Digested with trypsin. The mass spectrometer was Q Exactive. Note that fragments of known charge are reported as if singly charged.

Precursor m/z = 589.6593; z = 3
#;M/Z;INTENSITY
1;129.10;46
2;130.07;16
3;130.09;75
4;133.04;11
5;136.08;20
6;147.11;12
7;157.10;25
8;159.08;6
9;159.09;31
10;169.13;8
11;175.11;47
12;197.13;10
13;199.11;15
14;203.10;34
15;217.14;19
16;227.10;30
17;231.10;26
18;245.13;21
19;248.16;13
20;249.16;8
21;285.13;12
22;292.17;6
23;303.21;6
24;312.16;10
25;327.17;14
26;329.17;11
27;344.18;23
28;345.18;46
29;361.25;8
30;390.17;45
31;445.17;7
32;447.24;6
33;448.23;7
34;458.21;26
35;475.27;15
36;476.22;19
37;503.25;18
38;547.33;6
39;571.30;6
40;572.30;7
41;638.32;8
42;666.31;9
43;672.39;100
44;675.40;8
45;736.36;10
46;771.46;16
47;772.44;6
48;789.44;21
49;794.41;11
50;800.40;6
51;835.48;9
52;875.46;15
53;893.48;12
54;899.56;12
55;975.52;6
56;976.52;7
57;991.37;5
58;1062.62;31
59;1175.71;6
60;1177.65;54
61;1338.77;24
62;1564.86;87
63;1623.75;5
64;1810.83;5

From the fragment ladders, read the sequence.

The neutral mass calculated from the precursor m/z 589.6593 and charge 3+ is 1765.956 Da.

Here is the y series, read from the C-terminus and starting from water plus a proton (19.018):
y1 147.11: +128.09 = K
y2 248.16: +101.05 = T
y3 361.25: +113.09 = L/I
y? 672.39: +311.14 = a gap, not read here
y? 771.46: +99.07 = V
y? 899.56: +128.10 = K
y? 1062.62: +163.06 = Y
y? 1175.71: +113.09 = L/I
y? 1338.77: +163.06 = Y
y? 1564.86: +226.09 = tentatively E + P, order unknown
Final y -> MH+: 202.10 = tentatively T + T

Together the steps give <202.10><226.09>YLYKV<311.14>LTK, with each open stretch written as its mass. Read L as L or I.

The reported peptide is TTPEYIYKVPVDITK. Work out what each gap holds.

202.10 Da is TT, whose residues add up to 202.095.
226.09 Da is PE, whose residues add up to 226.095.
311.14 Da is PVD, whose residues add up to 311.148.
Total: 1765.950 Da calculated, 1765.956 Da from the precursor.

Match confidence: very high, 99%
Marked peaks: y1-H2O = 129.10, y1-NH3 = 130.09, imm Y = 136.08, y1 = 147.11, a2 = 175.11, b2 = 203.10, y2 = 248.16, y3 = 361.25, int. PEY = 390.17, int. PEYI = 503.25, int. PEYIY = 666.31, y6 = 672.39, y7 = 771.46, int. PEYIYK = 794.41, y8 = 899.56, y9 = 1062.62, y10 = 1175.71, y11 = 1338.77, y13 = 1564.86